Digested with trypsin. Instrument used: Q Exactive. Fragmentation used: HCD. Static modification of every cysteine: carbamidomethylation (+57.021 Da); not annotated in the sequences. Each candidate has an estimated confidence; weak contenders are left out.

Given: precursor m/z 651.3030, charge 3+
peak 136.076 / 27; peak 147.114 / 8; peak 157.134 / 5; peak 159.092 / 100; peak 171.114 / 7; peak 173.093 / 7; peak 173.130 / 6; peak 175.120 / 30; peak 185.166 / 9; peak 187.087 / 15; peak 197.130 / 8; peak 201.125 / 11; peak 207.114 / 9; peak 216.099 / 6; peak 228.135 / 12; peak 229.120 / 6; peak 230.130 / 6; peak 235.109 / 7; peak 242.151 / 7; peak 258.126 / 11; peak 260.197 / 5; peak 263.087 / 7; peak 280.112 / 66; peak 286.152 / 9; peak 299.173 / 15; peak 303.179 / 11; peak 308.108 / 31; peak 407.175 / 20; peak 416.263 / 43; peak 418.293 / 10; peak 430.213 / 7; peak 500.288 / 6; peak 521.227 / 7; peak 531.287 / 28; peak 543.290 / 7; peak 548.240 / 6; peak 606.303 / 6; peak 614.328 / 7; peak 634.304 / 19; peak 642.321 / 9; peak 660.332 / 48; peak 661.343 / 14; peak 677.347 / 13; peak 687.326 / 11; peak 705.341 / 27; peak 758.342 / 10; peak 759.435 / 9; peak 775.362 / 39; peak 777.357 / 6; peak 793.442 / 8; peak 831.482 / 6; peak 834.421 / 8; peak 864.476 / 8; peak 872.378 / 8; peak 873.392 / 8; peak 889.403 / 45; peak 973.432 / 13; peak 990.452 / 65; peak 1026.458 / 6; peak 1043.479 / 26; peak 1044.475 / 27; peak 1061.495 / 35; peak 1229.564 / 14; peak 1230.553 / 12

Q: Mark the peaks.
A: 159.092 [Imm-W], 280.112 [a2], 990.452 [y8], 660.332 [y5], 889.403 [y7], 416.263 [y3], 775.362 [y6], 1061.495 [y9], 308.108 [b2], 175.120 [y1], 531.287 [y4], 705.341 [b7], 1044.475 [y9-NH3], 1043.479 [y9-H2O], 407.175 [b3], 634.304 [b6], 299.173 [internal GGLA], 1229.564 [y10-H2O], 677.347 [a7], 973.432 [y8-NH3], 1230.553 [y10-NH3], 228.135 [internal GGL], 258.126 [internal AW], 303.179 [y2], 687.326 [b7-H2O], 201.125 [internal DL-CO], 758.342 [y6-NH3], 642.321 [y5-H2O], 286.152 [y2-NH3], 872.378 [y7-NH3], 173.093 [internal AT], 430.213 [internal AWAT], 171.114 [internal GL], 242.151 [internal LQ], 230.130 [internal AW-CO], 229.120 [internal DL], 216.099 [internal TN]

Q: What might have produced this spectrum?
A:
* CFVGGLAWATNDEDLQR (99%)